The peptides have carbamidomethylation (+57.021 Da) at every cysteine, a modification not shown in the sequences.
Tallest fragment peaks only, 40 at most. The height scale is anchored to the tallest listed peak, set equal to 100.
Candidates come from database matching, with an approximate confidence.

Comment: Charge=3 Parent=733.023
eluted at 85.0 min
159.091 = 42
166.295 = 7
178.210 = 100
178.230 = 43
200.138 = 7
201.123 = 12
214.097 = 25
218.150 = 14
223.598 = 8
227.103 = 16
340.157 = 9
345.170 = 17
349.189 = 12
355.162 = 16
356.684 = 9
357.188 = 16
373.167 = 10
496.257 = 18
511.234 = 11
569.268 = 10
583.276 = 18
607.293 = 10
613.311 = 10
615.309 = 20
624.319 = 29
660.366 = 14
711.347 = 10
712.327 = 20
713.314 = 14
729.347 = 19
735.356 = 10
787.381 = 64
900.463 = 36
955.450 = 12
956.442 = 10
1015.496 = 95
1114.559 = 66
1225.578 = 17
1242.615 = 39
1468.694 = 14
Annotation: 159.091 imm W, 200.138 y2-H2O, 201.123 y2-NH3, 218.150 y2, 227.103 int. PE, 345.170 a2, 349.189 y3, 355.162 b2-H2O, 357.188 int. K[GG]N, 373.167 b2, 496.257 y4, 583.276 b8-NH3 2+, 607.293 y5-NH3, 613.311 y10-NH3 2+, 615.309 b3, 624.319 y5, 711.347 b4-H2O, 712.327 b4-NH3, 729.347 b4, 787.381 y6, 900.463 y7, 955.450 b6, 1015.496 y8, 1114.559 y9, 1225.578 y10-NH3, 1242.615 y10, 1468.694 y12
Proposed sequence: WWK[GG]NPEQVDLYQFMAK
Estimated probability: 99%
PTMs: a diglycine remnant of ubiquitin on K3; Chemical formula: C103H145N25O27S; Calculated mass: 2196.0462 Da; Intensity explained: 71%

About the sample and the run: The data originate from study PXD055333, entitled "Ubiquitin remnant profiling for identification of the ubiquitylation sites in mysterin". This one is from Homo sapiens. Protease: trypsin. Data were collected with HCD fragmentation on Orbitrap Fusion Lumos.